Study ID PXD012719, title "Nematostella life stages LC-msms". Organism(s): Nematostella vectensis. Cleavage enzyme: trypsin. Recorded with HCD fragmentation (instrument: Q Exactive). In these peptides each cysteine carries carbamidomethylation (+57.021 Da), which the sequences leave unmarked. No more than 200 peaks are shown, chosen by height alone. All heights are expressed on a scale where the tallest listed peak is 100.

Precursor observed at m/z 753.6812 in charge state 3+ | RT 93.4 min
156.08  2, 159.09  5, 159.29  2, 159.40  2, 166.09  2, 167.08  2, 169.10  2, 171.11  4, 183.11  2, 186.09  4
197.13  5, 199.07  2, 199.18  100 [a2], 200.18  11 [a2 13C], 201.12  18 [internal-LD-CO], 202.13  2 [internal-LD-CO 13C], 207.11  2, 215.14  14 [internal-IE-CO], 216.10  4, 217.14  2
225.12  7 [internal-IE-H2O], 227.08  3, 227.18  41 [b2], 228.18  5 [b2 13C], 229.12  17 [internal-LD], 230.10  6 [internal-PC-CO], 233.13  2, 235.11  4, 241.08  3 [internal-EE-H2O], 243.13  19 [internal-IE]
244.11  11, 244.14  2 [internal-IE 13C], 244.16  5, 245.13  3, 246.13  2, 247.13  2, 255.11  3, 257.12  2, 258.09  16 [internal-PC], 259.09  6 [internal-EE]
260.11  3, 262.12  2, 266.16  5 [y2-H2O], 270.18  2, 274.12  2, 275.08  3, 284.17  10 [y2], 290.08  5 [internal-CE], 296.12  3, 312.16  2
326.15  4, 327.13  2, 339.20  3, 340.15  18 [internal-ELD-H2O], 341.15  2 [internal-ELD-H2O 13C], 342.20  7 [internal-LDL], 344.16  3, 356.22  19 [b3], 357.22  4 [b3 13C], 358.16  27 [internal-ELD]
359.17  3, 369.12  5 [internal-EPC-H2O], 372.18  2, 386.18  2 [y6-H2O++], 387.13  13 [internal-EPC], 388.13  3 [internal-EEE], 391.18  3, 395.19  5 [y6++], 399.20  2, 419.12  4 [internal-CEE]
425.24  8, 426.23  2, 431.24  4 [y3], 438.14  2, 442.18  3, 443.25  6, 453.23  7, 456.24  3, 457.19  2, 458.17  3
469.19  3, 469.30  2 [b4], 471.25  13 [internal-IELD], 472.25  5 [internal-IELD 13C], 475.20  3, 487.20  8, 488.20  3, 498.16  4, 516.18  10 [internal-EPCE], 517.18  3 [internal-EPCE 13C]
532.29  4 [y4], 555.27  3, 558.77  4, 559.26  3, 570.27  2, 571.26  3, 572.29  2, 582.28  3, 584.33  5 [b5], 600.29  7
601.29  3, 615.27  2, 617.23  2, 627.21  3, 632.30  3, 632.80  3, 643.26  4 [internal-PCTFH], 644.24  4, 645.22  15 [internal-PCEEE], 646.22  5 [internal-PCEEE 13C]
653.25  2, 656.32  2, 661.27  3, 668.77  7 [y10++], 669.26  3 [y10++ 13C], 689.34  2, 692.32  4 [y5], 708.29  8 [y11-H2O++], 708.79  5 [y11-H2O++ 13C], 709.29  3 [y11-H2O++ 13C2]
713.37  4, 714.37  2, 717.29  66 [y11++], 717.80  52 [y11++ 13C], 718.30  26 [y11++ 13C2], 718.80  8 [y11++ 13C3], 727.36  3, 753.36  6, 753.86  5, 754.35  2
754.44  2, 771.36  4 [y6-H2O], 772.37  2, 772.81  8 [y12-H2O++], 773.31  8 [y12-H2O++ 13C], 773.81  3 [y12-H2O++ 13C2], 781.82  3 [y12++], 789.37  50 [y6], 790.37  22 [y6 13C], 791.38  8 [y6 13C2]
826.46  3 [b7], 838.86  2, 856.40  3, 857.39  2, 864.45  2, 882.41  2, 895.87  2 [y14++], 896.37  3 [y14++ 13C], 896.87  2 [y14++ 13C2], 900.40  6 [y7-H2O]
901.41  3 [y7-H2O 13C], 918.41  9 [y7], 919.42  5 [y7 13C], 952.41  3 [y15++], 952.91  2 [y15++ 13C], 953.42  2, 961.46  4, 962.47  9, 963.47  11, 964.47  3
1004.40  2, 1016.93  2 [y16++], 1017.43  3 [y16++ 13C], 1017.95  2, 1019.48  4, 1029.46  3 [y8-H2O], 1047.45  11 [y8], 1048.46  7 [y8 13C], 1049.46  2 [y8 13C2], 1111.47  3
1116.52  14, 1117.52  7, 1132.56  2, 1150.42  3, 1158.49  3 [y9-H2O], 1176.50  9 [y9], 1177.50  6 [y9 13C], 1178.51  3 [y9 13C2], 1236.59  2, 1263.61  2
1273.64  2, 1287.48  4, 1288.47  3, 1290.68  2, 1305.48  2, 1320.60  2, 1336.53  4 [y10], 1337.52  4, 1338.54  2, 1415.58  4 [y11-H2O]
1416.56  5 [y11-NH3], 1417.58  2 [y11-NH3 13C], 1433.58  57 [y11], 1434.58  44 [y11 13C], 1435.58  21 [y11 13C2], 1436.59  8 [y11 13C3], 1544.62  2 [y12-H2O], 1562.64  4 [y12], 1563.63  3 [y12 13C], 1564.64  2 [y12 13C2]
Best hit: LIELDLEPCEEEPCTFHK
Estimated probability: 98%
Molecular formula: C98H151N23O34S2
Calculated monoisotopic mass: 2258.0235 Da
Share of listed intensity explained: 74%
Bond coverage: 15 of 17
Protein: Niemann-Pick type C2 sterol transporter 4 (npc2-4, A0A977T6B6)
Protein positions: 31-48
Precursor neutral mass: 2258.022 Da